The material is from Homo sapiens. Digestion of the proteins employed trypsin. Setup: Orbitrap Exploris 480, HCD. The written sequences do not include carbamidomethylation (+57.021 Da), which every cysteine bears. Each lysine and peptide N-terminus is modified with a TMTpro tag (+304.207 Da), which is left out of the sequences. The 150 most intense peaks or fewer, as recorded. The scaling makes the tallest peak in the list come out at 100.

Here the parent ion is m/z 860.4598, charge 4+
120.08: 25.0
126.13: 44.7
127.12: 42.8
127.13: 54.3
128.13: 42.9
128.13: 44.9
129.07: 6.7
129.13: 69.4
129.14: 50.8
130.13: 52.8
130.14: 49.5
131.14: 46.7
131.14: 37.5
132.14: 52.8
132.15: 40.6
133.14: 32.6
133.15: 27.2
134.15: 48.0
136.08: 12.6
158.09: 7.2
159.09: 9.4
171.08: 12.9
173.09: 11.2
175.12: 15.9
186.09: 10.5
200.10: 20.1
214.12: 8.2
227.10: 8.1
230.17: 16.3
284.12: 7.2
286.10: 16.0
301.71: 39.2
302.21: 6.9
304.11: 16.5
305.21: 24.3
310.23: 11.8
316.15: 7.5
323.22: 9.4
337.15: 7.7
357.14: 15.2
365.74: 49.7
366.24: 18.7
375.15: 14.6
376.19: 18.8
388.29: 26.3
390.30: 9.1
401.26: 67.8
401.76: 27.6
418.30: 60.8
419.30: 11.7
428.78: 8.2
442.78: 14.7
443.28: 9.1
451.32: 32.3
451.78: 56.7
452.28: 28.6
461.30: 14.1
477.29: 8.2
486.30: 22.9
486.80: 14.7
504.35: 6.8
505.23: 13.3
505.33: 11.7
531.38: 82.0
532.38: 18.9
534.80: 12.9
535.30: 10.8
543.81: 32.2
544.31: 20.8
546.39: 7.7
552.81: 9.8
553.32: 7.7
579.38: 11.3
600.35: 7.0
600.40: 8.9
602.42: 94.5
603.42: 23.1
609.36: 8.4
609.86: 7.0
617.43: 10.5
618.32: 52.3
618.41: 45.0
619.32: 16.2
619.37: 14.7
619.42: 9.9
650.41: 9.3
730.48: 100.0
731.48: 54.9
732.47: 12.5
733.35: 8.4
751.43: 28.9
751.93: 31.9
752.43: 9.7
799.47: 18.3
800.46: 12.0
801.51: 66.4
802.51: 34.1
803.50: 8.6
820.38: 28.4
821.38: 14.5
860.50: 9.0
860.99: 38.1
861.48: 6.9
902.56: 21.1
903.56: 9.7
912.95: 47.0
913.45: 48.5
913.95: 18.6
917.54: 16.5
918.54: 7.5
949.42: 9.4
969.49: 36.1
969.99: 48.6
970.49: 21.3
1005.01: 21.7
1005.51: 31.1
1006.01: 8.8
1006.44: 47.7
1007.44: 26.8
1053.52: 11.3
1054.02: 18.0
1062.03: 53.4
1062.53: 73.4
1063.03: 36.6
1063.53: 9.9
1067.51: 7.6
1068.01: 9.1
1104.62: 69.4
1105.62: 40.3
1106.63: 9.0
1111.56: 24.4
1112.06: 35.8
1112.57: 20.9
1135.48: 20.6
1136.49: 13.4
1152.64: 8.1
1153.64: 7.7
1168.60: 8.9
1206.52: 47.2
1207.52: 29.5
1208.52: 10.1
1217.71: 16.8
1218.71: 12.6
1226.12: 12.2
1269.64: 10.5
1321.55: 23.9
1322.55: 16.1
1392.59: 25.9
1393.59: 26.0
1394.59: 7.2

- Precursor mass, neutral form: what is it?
  3437.810 Da; that is (m/z − 1.00728) times 4.

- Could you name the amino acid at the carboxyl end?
  Arginine, written R.

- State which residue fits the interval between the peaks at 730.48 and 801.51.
  The match is alanine (A): gap 71.03, residue mass 71.04.

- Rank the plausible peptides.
  ILAQATSDLVNAIKADAEGESDLENSR (very strong)

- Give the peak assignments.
  126.13	reporter ion
127.12	reporter ion
127.13	reporter ion
128.13	reporter ion
128.13	reporter ion
129.13	reporter ion
129.14	reporter ion
130.13	reporter ion
130.14	reporter ion
131.14	reporter ion
131.14	reporter ion
132.14	reporter ion
132.15	reporter ion
133.14	reporter ion
133.15	reporter ion
134.15	reporter ion
158.09	y1-NH3
173.09	int AT
175.12	y1
186.09	int NA
200.10	int AQ
214.12	int VN
286.10	int TSD-H2O
304.11	int TSD
305.21	whole tag
316.15	int SDL
375.15	int ATSD
376.19	y3
390.30	a1
418.30	b1
419.30	b1 isotope
504.35	int KA
505.23	y4
531.38	b2
532.38	b2 isotope
546.39	int IK
602.42	b3
603.42	b3 isotope
617.43	int AIK
618.32	y5
619.32	y5 isotope
619.37	int KAD
730.48	b4
731.48	int NAIK
733.35	y6
801.51	b5
802.51	b5 isotope
820.38	y7
821.38	y7 isotope
902.56	b6
903.56	b6 isotope
912.95	y14^2
913.45	y14^2 isotope
913.95	y14^2 2nd isotope
949.42	y8
969.49	y15^2
969.99	y15^2 isotope
970.49	y15^2 2nd isotope
1005.01	y16^2
1005.51	y16^2 isotope
1006.01	y16^2 2nd isotope
1006.44	y9
1007.44	y9 isotope
1053.52	y17-NH3^2
1054.02	y17-NH3^2 isotope
1062.03	y17^2
1062.53	y17^2 isotope
1063.03	y17^2 2nd isotope
1063.53	y17^2 3rd isotope
1104.62	b8
1105.62	b8 isotope
1106.63	b8 2nd isotope
1111.56	y18^2
1112.06	y18^2 isotope
1112.57	y18^2 2nd isotope
1135.48	y10
1136.49	y10 isotope
1206.52	y11
1207.52	y11 isotope
1208.52	y11 2nd isotope
1217.71	b9
1218.71	b9 isotope
1321.55	y12
1322.55	y12 isotope
1392.59	y13
1393.59	y13 isotope
1394.59	y13 2nd isotope